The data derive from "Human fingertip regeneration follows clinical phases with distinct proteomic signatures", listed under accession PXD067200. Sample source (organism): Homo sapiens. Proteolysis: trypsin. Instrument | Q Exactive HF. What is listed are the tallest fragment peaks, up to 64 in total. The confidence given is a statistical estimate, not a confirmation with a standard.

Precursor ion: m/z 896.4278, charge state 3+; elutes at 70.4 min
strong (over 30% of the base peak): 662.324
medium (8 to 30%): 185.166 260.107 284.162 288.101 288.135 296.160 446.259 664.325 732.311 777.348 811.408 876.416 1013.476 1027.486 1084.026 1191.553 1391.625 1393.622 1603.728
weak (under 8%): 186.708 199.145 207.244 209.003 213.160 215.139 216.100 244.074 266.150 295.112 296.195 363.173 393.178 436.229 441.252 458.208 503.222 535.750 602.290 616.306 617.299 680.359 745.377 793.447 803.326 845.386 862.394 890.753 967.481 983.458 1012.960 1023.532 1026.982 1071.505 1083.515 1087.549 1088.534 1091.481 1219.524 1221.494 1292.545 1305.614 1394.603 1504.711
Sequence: GTFSQLSELHC[Carbamidomethyl]DK[Carboxymethyl]LHVDPENFR, 35%
Observed mass: 2686.262 Da
Explained peaks: y5 = 662.324, y6 = 777.348, y7 = 876.416, b3-H2O = 288.135, y16²⁺ = 1027.486, y8 = 1013.476, y17²⁺ = 1084.026, y19²⁺ = 1191.553, y3 = 436.229, b5-H2O = 503.222, b10-NH3 = 1083.515, precursor-NH3³⁺ = 890.753, b4 = 393.178, b6-NH3 = 617.299, b6-H2O = 616.306